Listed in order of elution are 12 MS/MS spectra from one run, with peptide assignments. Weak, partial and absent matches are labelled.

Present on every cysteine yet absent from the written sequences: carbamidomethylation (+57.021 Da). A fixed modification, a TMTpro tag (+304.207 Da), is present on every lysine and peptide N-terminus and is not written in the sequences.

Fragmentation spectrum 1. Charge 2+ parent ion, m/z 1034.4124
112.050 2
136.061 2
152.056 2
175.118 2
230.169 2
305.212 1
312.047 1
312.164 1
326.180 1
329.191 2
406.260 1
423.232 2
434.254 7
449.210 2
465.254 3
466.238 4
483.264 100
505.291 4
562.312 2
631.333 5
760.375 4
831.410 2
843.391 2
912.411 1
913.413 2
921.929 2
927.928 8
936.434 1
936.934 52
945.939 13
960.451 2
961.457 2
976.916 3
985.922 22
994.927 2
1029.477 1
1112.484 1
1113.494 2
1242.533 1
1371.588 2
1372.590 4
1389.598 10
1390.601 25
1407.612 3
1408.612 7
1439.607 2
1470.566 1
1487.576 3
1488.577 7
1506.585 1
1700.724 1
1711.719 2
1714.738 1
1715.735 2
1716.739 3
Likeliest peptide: EAGS[+79.9663]EAES[+79.9663]SSADPGPGR
Reliability: 0.90
Mods: phosphorylation on S4 and phosphorylation on S8
Matched intensity: 43%
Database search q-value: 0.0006
Precursor neutral mass: 2066.810 Da
Residues the ladder does not order: S4-S8, S9-D12, P13-G14, P15-G16
Peak annotations: y5+ (483.264), b1+ (434.254), b4-H3PO4+ (631.333), b5-H3PO4+ (760.375), y5-NH3+ (466.238), b2+ (505.291), b12-H3PO4+ (1487.576), b3+ (562.312), y3+ (329.191), b7-H3PO4+ 13C (961.457), y9+ (843.391), b6-H3PO4+ (831.410), b7-H3PO4+ (960.451), y1+ (175.118), y12-H3PO4+ 13C (1113.494), cleaved tag (305.212), y3-NH3+ (312.164), y10-H3PO4+ (912.411), y12-H3PO4+ (1112.484), a1+ (406.260)

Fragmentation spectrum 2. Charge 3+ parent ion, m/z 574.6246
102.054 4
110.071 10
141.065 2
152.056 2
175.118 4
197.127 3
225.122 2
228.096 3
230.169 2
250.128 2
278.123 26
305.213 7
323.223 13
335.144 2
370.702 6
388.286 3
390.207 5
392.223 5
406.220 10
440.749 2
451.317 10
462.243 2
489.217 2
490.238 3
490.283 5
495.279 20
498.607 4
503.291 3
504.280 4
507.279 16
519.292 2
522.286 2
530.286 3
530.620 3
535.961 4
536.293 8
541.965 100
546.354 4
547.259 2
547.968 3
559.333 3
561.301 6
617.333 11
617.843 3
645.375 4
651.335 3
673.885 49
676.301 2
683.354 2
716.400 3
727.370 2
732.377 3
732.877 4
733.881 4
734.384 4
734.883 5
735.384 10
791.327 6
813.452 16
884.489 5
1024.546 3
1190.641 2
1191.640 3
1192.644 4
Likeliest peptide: SAHGT[+79.9663]APVNIAGSR
Reliability: 0.70
Alternative assignments: S[+79.9663]AHGTAPVNIAGSR (prob. 0.25)
Precursor neutral mass: 1720.852 Da
Peak annotations for the first candidate: precursor-H3PO4+++ (541.965), y8+ (813.452), y6+ (617.333), imm(H) (110.071), b6-H3PO4++ (406.220), cleaved tag (305.213), b9-H3PO4++ (561.301), b5-H3PO4++ (370.702), y4+ (390.207), y9+ (884.489), b8-H3PO4++ (504.280), y1+ (175.118), PV internal (197.127), b10-H3PO4++ (617.843), y7+ (716.400), y5+ (503.291), y11-H3PO4+ (1024.546)

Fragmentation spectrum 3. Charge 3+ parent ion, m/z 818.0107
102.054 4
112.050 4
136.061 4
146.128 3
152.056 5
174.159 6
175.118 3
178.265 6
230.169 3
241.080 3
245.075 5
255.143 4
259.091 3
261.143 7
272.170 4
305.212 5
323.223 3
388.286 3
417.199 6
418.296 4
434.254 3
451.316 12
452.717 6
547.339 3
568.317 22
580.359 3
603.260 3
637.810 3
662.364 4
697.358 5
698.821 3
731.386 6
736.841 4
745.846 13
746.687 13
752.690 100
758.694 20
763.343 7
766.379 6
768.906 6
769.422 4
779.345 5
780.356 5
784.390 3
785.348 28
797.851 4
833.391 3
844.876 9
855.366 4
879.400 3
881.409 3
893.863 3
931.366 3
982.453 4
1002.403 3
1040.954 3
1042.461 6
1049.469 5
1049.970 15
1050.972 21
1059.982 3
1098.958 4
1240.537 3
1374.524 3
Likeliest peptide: LEDS[+79.9663]EREETDS[+79.9663]EPQAPR
Reliability: 0.95
Mods: phosphorylation on S4 and phosphorylation on S11
Matched intensity: 29%
Precursor neutral mass: 2451.010 Da
Residues the ladder does not order: S4-S11, P13-A15
Peak annotations: precursor-H3PO4+++ (785.348), y5+ (568.317), b10-H3PO4++ (745.846), y13-H3PO4++ (763.343), y7-H3PO4+ (766.379), b4-H3PO4+ (731.386), y6+ (697.358), cleaved tag (305.212), imm(E) (102.054), b1+ (418.296), y2-NH3+ (255.143), y9-H3PO4+ (982.453), b3+ (662.364), y2+ (272.170), y11-H3PO4+ (1240.537), y12-H3PO4++ (698.821), y8-H3PO4+ (881.409), y1+ (175.118), b8-H3PO4++ (637.810), b2+ (547.339), b12-H3PO4++ (893.863)

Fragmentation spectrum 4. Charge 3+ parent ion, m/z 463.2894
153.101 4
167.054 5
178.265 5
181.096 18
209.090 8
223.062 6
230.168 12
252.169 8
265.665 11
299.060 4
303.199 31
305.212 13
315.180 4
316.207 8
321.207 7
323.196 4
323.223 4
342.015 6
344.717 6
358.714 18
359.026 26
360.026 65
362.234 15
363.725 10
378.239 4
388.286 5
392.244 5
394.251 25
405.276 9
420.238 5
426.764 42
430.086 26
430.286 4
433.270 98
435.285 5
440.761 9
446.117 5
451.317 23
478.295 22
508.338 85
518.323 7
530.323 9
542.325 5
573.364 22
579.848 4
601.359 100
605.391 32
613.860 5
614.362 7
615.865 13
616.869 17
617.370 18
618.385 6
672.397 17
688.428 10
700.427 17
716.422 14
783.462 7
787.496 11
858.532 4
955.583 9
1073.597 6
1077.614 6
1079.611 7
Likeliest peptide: GAPAVT[-18.0106]PGK
Reliability: 0.90
Mods: dehydration on T6
Matched intensity: 56%
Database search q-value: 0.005
Precursor neutral mass: 1386.846 Da
Residues the ladder does not order: none
Peak annotations: b4+ (601.359), b2+ (433.270), y2+ (508.338), y3+ (605.391), y3++ (303.199), y5++ (394.251), y1+ (451.317), a4+ (573.364), y7++ (478.295), T[-18.0106]P internal (181.096), b5+ (700.427), b1+ (362.234), cleaved tag (305.212), y5+ (787.496), y4+ (688.428), b3+ (530.323), a2+ (405.276), y7+ (955.583), b6+ (783.462), y4++ (344.717), y6+ (858.532), T[-18.0106]P-CO internal (153.101)

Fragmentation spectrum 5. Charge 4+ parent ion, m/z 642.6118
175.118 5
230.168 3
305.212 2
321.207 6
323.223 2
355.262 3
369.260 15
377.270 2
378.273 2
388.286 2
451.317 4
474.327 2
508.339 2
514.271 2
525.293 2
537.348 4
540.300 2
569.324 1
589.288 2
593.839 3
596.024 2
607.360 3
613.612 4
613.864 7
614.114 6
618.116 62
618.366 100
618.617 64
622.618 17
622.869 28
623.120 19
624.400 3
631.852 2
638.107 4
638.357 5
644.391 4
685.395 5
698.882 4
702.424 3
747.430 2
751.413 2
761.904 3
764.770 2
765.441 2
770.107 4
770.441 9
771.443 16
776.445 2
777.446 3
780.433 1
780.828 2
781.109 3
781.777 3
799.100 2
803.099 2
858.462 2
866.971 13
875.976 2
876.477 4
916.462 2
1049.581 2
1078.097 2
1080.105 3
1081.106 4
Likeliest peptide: KPLGS[+79.9663]STAAPQRPIATQR
Reliability: 0.75
Alternative assignments: other (prob. 0.25)
Precursor neutral mass: 2566.418 Da
Peak annotations: precursor-H3PO4++++ 13C (618.366), precursor-H3PO4++++ 13C2 (618.617), precursor-H3PO4++++ (618.116), b1++ (369.260), y17-H3PO4++ (866.971), y6+ (685.395), y1+ (175.118), precursor-NH3++++ (638.357), precursor-H2O++++ (638.107), y13++ (698.882), b5-H3PO4++ (537.348), b9-H3PO4++ (702.424), y15-H3PO4++ (761.904), y9-NH3+ (1049.581), b3++ (474.327), cleaved tag (305.212), b9++ (751.413), y9-NH3++ (525.293), y10++ (569.324)

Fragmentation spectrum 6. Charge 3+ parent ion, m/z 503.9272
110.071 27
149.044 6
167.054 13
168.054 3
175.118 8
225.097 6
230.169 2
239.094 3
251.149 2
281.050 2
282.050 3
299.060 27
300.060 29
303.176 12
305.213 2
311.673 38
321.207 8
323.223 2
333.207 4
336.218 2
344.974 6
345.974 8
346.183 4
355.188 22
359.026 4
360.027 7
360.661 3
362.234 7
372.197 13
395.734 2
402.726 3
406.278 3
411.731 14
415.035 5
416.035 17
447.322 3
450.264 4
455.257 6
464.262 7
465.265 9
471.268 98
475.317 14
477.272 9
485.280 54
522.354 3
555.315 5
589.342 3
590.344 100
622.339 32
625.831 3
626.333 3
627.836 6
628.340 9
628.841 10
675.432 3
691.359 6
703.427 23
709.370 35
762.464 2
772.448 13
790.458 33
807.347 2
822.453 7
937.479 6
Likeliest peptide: GLDISHIS[+79.9663]QR
Reliability: 0.99
Mods: phosphorylation on S8
Matched intensity: 72%
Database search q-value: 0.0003
Precursor neutral mass: 1508.760 Da
Residues the ladder does not order: I7-S8
Peak annotations: b3+ (590.344), precursor-H3PO4+++ (471.268), y4-H3PO4+ (485.280), y5-H3PO4++ (311.673), y6-H3PO4+ (709.370), b5+ (790.458), y5-H3PO4+ (622.339), imm(H) (110.071), b4+ (703.427), y6-H3PO4++ (355.188), b2+ (475.317), y7-H3PO4++ (411.731), y3-H3PO4+ (372.197), b5-H2O+ (772.448), y2+ (303.176), y1+ (175.118), b1+ (362.234), b6++ (464.262), y7-H3PO4+ (822.453), y8-H3PO4+ (937.479), SH internal (225.097), b6-H2O++ (455.257), b8-H3PO4++ (555.315), y5++ (360.661), a4+ (675.432), a2+ (447.322), cleaved tag (305.213), y6+ (807.347), HI internal (251.149), a5+ (762.464)

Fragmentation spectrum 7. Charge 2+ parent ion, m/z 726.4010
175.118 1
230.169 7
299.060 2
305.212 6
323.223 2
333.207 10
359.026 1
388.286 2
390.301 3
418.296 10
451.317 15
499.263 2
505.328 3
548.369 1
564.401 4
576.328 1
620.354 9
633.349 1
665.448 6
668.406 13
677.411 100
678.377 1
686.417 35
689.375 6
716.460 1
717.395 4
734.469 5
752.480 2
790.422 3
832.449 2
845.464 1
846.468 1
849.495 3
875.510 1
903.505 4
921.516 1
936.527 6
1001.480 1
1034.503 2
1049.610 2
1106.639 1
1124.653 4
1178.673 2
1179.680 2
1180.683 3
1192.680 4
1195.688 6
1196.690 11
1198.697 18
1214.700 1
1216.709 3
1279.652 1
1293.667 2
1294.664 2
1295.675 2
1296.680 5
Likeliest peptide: LSDS[+79.9663]TLK
Reliability: 0.65
Alternative assignments: ISDS[+79.9663]TLK (prob. 0.35)
Precursor neutral mass: 1450.787 Da
Peak annotations for the first candidate: precursor-H3PO4++ (677.411), y1+ (451.317), b1+ (418.296), b3+ (620.354), cleaved tag (305.212), b4-H3PO4+ (689.375), y6-H3PO4+ (936.527), y3+ (665.448), y4-H3PO4+ (734.469), precursor-H2O++ (717.395), y2+ (564.401), b6-H3PO4+ (903.505), b5-H3PO4+ (790.422), a1+ (390.301), b2+ (505.328), y5-H3PO4+ (849.495), y4+ (832.449), y6+ (1034.503), b6+ (1001.480)

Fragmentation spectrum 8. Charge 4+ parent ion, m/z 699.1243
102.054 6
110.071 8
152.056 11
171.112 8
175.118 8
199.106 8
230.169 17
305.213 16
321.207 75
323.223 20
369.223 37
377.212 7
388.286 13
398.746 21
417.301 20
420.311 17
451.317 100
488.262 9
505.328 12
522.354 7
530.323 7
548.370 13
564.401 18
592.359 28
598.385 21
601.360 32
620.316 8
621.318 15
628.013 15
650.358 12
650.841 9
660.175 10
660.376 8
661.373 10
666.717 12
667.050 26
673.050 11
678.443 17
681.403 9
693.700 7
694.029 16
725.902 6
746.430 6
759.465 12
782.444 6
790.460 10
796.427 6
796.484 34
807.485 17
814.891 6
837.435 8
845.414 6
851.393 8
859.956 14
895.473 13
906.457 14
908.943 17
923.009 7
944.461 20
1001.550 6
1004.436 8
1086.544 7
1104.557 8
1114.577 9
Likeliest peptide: TVSPGSVS[+79.9663]PIHGQGQAVENLK
Reliability: 0.65
Alternative assignments: TVSPGS[+79.9663]VSPIHGQGQAVENLK (prob. 0.30)
Precursor neutral mass: 2792.468 Da
Peak annotations for the first candidate: y1+ (451.317), b3+ (592.359), b16++ (944.461), y2+ (564.401), y3+ (678.443), y4+ (807.485), b15++ (908.943), cleaved tag (305.213), y14+++ (621.318), b15-H3PO4++ (859.956), b16-H3PO4++ (895.473), b2+ (505.328), y4-NH3+ (790.460), imm(H) (110.071), b5+ (746.430), imm(E) (102.054), b8-H3PO4+ (1001.550)

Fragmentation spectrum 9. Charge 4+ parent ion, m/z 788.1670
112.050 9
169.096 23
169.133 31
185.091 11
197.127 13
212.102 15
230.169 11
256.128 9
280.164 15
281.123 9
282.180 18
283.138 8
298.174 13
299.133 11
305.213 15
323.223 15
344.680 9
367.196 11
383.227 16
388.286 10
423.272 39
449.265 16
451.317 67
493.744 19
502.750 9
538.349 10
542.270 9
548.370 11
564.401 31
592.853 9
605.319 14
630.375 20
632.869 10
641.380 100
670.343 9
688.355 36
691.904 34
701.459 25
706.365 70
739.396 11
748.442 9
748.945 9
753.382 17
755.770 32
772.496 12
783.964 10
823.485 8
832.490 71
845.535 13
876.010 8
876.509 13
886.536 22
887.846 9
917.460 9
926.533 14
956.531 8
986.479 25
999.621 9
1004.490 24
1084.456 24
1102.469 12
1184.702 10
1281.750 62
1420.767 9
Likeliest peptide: GSSS[+79.9663]TPNSPVTSPALTPGQINAHLK
Reliability: 0.35
Alternative assignments: GSS[+79.9663]STPNSPVTSPALTPGQINAHLK (prob. 0.30); GSSST[+79.9663]PNSPVTSPALTPGQINAHLK (prob. 0.30)
Precursor neutral mass: 3148.639 Da
Peak annotations for the first candidate: y9++ (641.380), y13++ (832.490), b5-H3PO4+ (706.365), y1+ (451.317), y9+ (1281.750), y10++ (691.904), PV-CO internal (169.133), y2+ (564.401), y3+ (701.459), b8-H2O+ (1084.456), b8-H3PO4+ (1004.490), PA internal (169.096), y5+ (886.536), PAL internal (282.180), b2+ (449.265), PALT internal (383.227), PVT-H2O internal (280.164), PN internal (212.102), cleaved tag (305.213), y15++ (926.533), b4-H3PO4+ (605.319), PVT internal (298.174), PV internal (197.127), y14++ 13C (876.509), y4+ (772.496), b8+ (1102.469), PNS internal (299.133), SP internal (185.091), y9-NH3++ (632.869), y12++ (783.964), y8+ (1184.702), PNS-H2O internal (281.123), y11++ 13C (748.945), y8++ (592.853), b7-H3PO4+ (917.460), y11++ (748.442), y6+ (999.621), SPA internal (256.128), y13-H2O++ (823.485), PGQ internal (283.138), y14++ (876.010)

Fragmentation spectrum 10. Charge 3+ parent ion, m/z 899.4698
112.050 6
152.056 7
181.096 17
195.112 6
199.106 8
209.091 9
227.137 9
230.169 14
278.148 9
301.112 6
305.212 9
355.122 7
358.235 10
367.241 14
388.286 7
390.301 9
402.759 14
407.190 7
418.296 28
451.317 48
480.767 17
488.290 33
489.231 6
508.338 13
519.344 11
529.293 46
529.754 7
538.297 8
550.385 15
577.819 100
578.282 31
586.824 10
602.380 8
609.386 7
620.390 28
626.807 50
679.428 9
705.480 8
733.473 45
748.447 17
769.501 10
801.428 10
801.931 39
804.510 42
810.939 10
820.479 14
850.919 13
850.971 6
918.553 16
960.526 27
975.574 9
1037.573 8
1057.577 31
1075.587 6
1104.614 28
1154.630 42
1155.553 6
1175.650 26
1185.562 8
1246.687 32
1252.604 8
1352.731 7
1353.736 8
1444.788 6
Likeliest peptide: LTTLANGEAAPTPPPDS[+79.9663]EVK
Reliability: 0.99
Mods: phosphorylation on S17
Matched intensity: 73%
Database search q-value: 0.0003
Precursor neutral mass: 2695.388 Da
Residues the ladder does not order: P11-T12, P15-S17
Peak annotations: y8-H3PO4++ (577.819), y8++ (626.807), y1+ (451.317), y7-H3PO4++ (529.293), b4+ (733.473), b5+ (804.510), y8-H3PO4+ (1154.630), b10+ (1246.687), y7-H3PO4+ (1057.577), y7++ (578.282), b8+ (1104.614), b1+ (418.296), b3+ (620.390), y6-H3PO4+ (960.526), b9+ (1175.650), y6-H3PO4++ (480.767), y4-H3PO4+ (748.447), PT-H2O internal (181.096), b6+ (918.553), y2+ (550.385), b2+ (519.344), y3+ (679.428), cleaved tag (305.212), a1+ (390.301), b7+ (975.574), b3-H2O+ (602.380), y8+ (1252.604), PT internal (199.106), a4+ (705.480), y10-H3PO4+ 13C (1353.736), PPPD internal (407.190), y10-H3PO4+ (1352.731), y6++ (529.754), NGE internal (301.112), PP internal (195.112), y7+ (1155.553), b12+ (1444.788)

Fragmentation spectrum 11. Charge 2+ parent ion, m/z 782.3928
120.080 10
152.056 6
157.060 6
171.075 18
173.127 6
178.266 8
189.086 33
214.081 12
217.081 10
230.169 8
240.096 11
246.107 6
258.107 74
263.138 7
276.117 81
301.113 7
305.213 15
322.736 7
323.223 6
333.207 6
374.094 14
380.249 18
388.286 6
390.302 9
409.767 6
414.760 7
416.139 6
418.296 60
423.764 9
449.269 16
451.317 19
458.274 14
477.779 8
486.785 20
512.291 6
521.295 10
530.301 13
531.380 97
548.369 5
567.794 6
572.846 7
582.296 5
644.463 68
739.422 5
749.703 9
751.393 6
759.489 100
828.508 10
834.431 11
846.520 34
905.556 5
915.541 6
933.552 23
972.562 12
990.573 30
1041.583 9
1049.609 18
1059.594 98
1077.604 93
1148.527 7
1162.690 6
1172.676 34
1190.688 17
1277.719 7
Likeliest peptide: LIIDSSGSISS[+79.9663]T
Reliability: 0.90
Alternative assignments: LIIDSSGSISST[+79.9663] (prob. 0.05)
Mods: phosphorylation on S11
Matched intensity: 67%
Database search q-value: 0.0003
Precursor neutral mass: 1562.771 Da
Residues the ladder does not order: S11-T12
Peak annotations for the first candidate: b4+ (759.489), b8-H2O+ (1059.594), b2+ (531.380), b8+ (1077.604), y3-H3PO4+ (276.117), b3+ (644.463), b1+ (418.296), b5+ (846.520), b9-H2O+ (1172.676), y2-H3PO4+ (189.086), b7+ (990.573), b6+ (933.552), a8+ (1049.609), b9+ (1190.688), cleaved tag (305.213), y3+ (374.094), b7-H2O+ (972.562), b5-H2O+ (828.508), a1+ (390.302), b10+ (1277.719), b6-H2O+ (915.541), a9+ (1162.690), a6+ (905.556)

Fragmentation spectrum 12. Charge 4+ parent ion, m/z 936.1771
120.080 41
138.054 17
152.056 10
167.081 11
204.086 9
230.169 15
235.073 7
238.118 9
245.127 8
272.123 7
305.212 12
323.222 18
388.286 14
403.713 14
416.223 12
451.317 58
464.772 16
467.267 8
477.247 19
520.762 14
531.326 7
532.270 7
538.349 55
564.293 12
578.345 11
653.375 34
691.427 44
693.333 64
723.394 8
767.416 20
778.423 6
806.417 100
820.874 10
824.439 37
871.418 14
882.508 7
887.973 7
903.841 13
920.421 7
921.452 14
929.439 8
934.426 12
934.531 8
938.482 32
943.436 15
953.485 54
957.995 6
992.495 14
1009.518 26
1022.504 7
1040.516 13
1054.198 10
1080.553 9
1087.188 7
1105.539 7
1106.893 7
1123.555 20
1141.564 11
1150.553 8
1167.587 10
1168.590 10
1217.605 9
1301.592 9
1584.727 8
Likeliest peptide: GSDELFSTCVS[+79.9663]NGPFIM[+15.9949]SSSASAANGNDSK
Reliability: 0.45
Alternative assignments: GSDELFSTCVSNGPFIM[+15.9949]S[+79.9663]SSASAANGNDSK (prob. 0.20); GSDELFSTCVSNGPFIM[+15.9949]SS[+79.9663]SASAANGNDSK (prob. 0.20); GSDELFSTCVSNGPFIM[+15.9949]SSS[+79.9663]ASAANGNDSK (prob. 0.15)
Precursor neutral mass: 3740.679 Da
Peak annotations for the first candidate: b5+ (806.417), b4+ (693.333), y1+ (451.317), y2+ (538.349), b6+ (953.485), imm(F) (120.080), y5+ (824.439), y3+ (653.375), y6+ (938.482), y7+ (1009.518), y4+ (767.416), b8-H2O+ (1123.555), y6-NH3+ (921.452), y7-NH3+ (992.495), y15-H2O++ (871.418), b7+ (1040.516), cleaved tag (305.212), b3+ (564.293), b8+ (1141.564), y9+ 13C (1168.590), y9+ (1167.587), b9+ (1301.592), y8+ (1080.553), PF internal (245.127), y9-NH3+ (1150.553), y8-NH3++ (532.270), b7-H2O+ (1022.504), M[+15.9949]S internal (235.073), a5+ (778.423)

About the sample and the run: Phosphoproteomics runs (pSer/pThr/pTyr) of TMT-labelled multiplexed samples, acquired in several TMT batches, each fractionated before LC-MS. TMT-labelled peptides enriched for phosphopeptides (pS/pT/pY), fractionated, analysed by LC-MS with a 180 min gradient. Sample conditions: fraction: 1. Digest: trypsin. The peptide ions were fragmented by HCD.